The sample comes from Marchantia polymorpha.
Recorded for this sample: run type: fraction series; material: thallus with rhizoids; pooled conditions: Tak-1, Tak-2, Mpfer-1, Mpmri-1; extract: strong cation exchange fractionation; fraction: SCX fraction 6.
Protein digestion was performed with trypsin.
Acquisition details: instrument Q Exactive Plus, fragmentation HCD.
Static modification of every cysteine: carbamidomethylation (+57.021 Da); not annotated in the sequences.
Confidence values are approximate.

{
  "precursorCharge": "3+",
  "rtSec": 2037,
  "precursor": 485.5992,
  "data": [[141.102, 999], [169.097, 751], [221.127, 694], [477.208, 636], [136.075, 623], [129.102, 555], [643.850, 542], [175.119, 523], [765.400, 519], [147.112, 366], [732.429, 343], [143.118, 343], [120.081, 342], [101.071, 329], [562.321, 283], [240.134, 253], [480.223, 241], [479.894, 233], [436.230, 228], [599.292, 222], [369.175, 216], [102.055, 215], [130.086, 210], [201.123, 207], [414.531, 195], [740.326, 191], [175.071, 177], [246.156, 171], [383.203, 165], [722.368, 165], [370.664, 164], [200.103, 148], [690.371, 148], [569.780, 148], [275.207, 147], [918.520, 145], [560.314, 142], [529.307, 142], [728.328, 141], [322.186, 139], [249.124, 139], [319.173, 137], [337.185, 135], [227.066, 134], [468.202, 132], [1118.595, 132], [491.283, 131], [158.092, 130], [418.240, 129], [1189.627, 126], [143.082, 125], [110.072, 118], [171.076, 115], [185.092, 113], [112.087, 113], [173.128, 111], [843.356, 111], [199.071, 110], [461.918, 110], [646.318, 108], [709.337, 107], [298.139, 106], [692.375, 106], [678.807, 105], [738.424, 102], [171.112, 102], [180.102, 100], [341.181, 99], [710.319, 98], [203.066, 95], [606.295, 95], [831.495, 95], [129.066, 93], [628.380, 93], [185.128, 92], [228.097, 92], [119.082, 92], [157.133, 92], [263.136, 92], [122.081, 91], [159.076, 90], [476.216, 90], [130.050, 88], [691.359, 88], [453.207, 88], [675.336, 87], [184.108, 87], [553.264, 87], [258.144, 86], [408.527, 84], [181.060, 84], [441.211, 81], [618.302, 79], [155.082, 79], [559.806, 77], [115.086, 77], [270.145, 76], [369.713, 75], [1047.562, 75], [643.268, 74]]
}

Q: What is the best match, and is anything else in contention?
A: APPAAESVGIASEKK, probability 99%

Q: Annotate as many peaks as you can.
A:
mz,ion
141.102,a2
169.097,b2
129.102,y1-H2O
643.850,y13^2
147.112,y1
732.429,y7
562.321,y5
240.134,internal-PAA
369.175,internal-PAAE
102.055,imm(E)
130.086,y1-NH3
275.207,y2
918.520,y9
319.173,b4-H2O
337.185,b4
1118.595,y11
491.283,y4
1189.627,y12
461.918,y14^3
646.318,b14-NH3^2
692.375,y14^2
606.295,b7-H2O
831.495,y8
553.264,internal-PPAAES
559.806,y11^2
1047.562,y10